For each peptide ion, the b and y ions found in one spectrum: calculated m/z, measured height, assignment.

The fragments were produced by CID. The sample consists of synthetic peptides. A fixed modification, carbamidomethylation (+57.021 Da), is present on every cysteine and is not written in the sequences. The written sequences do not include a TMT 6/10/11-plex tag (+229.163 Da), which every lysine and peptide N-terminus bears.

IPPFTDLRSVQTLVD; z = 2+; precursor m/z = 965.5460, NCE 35
343.254 29 b1
440.307 2 b2
515.798 2 y9(2+)
537.360 1 b3
573.312 2 y10(2+)
575.304 1 y5
585.348 3 b8(2+)
623.836 2 y11(2+)
628.864 3 b9(2+)
674.372 3 y6
678.398 12 b10(2+)
684.428 7 b4
697.370 5 y12(2+)
742.427 10 b11(2+)
745.896 4 y13(2+)
761.404 7 y7
785.476 24 b5
792.951 17 b12(2+)
794.422 90 y14(2+)
849.493 39 b13(2+)
899.027 100 b14(2+)
900.503 46 b6
917.505 15 y8
1013.587 6 b7
1030.589 55 y9
1145.616 3 y10
1169.688 3 b8
1246.664 4 y11
1256.720 2 b9
1355.788 3 b10
1393.732 4 y12
1483.847 3 b11
1490.785 4 y13
1587.838 86 y14
1697.979 1 b13

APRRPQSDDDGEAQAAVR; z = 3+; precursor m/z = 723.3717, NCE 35
301.207 4 b1
355.735 4 b4(2+)
416.262 2 y4
468.290 2 b6(2+)
511.806 1 b7(2+)
544.320 10 y5
554.361 3 b3
569.320 93 b8(2+)
615.357 18 y6
626.833 100 b9(2+)
681.300 2 y13(2+)
684.347 99 b10(2+)
710.462 2 b4
712.858 3 b11(2+)
744.400 1 y7
777.379 7 b12(2+)
801.421 65 y8
807.877 4 y15(2+)
812.897 4 b13(2+)
876.927 3 b14(2+)
912.445 5 b15(2+)
916.448 43 y9
934.454 4 y17(2+)
935.574 1 b6
947.964 16 b16(2+)
997.498 24 b17(2+)
1031.475 27 y10
1146.502 2 y11
1233.534 1 y12
1458.646 3 y14

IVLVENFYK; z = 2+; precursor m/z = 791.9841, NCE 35
343.254 69 b1
376.276 44 y1
442.323 82 b2
539.339 56 y2
555.407 100 b3
571.326 6 y7(2+)
654.475 79 b4
686.407 35 y3
800.450 51 y4
897.561 26 b6
929.493 91 y5
1028.561 80 y6
1044.629 32 b7
1141.646 80 y7
1207.692 21 b8
1240.714 96 y8

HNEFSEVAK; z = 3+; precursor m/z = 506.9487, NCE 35
224.160 1 y2(2+)
273.694 3 y3(2+)
305.661 5 b3(2+)
338.216 1 y4(2+)
367.229 1 b1
376.276 40 y1
379.195 12 b4(2+)
381.732 2 y5(2+)
422.711 11 b5(2+)
447.313 80 y2
455.266 3 y6(2+)
487.232 100 b6(2+)
536.767 98 b7(2+)
546.381 21 y3
572.285 45 b8(2+)
610.315 4 b3
675.424 5 y4
757.383 5 b4
762.456 5 y5
844.415 3 b5
973.458 4 b6